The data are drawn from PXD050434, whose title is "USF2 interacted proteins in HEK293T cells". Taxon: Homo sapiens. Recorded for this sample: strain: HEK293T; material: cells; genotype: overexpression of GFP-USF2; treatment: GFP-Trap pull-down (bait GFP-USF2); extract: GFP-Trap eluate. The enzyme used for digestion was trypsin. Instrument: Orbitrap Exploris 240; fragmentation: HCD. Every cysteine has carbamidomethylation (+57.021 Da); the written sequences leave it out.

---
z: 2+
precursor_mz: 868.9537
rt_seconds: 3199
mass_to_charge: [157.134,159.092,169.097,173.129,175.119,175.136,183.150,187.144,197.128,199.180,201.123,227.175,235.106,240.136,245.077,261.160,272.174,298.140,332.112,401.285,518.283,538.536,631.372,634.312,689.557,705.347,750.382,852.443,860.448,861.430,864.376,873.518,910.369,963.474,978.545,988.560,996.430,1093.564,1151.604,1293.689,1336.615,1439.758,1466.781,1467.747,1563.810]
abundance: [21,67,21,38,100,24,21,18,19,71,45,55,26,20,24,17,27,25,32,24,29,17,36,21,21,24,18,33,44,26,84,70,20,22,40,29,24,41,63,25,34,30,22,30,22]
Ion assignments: 175.12: y1, 401.29: y3, 860.45: precursor-NH3²⁺, 864.38: b7, 873.52: y7, 988.56: y8, 1151.60: y9, 1336.62: b11
ID: NRDTVYDMLVEILR (confidence 0.90)
Backbone bonds with an ion: 5 of 13 | Neutral mass: 1735.893 Da | Stretches of unproven order: N1-V5, M8-E11